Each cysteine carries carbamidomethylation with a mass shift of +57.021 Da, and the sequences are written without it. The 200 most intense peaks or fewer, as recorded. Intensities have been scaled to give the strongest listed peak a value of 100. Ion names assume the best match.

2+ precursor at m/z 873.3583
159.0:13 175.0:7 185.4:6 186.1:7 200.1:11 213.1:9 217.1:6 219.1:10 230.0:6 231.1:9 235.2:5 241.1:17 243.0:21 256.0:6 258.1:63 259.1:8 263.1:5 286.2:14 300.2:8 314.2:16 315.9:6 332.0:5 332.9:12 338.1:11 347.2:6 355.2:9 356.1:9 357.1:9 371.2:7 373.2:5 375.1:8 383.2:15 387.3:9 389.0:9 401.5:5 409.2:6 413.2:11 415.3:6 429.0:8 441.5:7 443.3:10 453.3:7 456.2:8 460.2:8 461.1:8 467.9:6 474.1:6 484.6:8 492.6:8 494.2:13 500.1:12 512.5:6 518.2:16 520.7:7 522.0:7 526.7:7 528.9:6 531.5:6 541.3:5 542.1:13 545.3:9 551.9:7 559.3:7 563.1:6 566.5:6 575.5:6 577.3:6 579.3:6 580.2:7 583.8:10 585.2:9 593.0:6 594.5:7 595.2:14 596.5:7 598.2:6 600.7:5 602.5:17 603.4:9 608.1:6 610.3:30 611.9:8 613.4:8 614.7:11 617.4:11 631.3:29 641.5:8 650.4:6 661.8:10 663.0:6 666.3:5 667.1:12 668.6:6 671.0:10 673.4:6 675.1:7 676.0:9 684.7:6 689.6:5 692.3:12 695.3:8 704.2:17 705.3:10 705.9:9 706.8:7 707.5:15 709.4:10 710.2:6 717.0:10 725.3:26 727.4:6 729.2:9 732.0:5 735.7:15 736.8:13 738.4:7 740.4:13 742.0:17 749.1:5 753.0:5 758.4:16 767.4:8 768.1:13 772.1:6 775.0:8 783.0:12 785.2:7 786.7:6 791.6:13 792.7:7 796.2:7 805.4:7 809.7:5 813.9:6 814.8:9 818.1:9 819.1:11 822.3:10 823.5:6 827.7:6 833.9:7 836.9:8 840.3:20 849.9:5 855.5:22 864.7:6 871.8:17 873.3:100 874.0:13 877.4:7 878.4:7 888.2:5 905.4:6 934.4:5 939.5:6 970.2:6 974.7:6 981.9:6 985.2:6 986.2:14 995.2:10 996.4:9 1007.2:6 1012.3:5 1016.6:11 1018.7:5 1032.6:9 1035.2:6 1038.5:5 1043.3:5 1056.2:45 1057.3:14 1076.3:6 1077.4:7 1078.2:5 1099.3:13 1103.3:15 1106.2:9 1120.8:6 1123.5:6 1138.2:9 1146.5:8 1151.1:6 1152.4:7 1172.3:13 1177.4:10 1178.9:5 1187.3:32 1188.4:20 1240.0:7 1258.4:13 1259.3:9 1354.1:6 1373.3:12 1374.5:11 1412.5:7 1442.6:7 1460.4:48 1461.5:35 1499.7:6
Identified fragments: [(175.0, "y1"), (258.1, "a2"), (286.2, "b2"), (338.1, "y2"), (373.2, "b3"), (559.3, "b5"), (610.3, "y5"), (725.3, "y6"), (840.3, "y7"), (1056.2, "y9"), (1057.3, "y9 isotope"), (1187.3, "y10"), (1188.4, "y10 isotope"), (1258.4, "y11"), (1259.3, "y11 isotope"), (1460.4, "y13"), (1461.5, "y13 isotope")]
Proposed sequence: WVSDAMSEDDGNTYR (high)
Mods: none
Molecular formula: C72H104N20O29S
Mass error: +1.2 ppm
Explained intensity: 19%
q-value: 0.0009
Source protein: Copper amine oxidase-like N-terminal domain-containing protein (HMPREF0389_01643, D6GU53)
Organism: Filifactor alocis
Neutral mass: 1744.702 Da
Stretches of unproven order: W1-V2, S7-E8, G11-T13

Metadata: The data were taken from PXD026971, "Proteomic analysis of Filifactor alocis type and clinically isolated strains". The sample was taken from Filifactor alocis. The sample: material: cells; medium: fastidious anaerobe agar; time: 3 days; extract: tryptic digest (PreOmics iST). Digestion: trypsin. Mass spectrometer Orbitrap Fusion, fragmentation HCD. The fragment scans are low resolution (about ±0.5 m/z).